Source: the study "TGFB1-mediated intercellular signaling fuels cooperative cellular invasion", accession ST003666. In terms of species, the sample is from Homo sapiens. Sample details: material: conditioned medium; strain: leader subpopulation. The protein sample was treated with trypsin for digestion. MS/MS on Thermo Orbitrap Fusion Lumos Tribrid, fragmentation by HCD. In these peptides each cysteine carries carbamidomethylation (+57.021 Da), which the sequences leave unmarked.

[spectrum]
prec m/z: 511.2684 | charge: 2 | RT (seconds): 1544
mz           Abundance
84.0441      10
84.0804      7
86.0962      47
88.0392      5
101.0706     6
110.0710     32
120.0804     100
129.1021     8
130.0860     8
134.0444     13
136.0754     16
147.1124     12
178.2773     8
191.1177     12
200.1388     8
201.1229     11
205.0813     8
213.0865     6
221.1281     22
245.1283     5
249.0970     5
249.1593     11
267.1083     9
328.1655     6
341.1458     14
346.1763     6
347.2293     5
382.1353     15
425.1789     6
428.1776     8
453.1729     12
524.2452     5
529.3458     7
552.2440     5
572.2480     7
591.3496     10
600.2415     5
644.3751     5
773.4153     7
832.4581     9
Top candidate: TFEDLIQR 65%
Neutral mass: 1020.522 Da
Fragment ions: 120.08: F immonium; 86.10: L/I immonium; 221.13: a2; 84.04: E-H2O immonium; 773.42: y6; 529.35: y4; 101.07: Q immonium; 644.38: y5; 88.04: D immonium